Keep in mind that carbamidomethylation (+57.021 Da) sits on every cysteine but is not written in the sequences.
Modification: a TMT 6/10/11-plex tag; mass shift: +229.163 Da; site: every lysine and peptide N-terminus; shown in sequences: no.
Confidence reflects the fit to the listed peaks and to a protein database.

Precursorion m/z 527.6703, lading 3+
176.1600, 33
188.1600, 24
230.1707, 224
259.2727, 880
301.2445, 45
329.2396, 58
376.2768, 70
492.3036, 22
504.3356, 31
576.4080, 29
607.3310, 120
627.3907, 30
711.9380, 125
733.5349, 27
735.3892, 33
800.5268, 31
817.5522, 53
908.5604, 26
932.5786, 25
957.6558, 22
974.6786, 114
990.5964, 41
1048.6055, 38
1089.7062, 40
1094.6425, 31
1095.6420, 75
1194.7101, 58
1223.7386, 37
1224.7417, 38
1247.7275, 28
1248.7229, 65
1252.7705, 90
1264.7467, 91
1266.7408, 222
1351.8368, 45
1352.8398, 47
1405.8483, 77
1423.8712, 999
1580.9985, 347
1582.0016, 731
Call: VYDQLKK
Confidence: highly likely, 90%
Mods: only the fixed ones; Formula: C65[13C]12H128N13[15N]3O18; Monoisotopic mass: 1579.9906 Da; Intensity explained: 24%; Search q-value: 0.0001; Protein match: Putative ABC transporter substrate-binding lipoprotein YhfQ (yhfQ, C0SP94); Residues: 126-132; Observed mass: 1579.989 Da; Stretches of unproven order: none
Annotation: 376.2768 = y1, 733.5349 = y2, 974.6786 = y4, 1089.7062 = y5, 1252.7705 = y6, 329.2396 = b1, 492.3036 = b2, 607.3310 = b3, 735.3892 = b4, 957.6558 = y4-NH3, 301.2445 = a1, 1580.9985 = prec, 230.1707 = tag ion

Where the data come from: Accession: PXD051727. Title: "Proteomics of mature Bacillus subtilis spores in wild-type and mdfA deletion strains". Origin (species): Bacillus subtilis PY79. Sample conditions: strain: PY79; material: mature spores; extract: high pH reversed-phase peptide fraction; fraction: 6. Protease: trypsin. MS used: Orbitrap Fusion.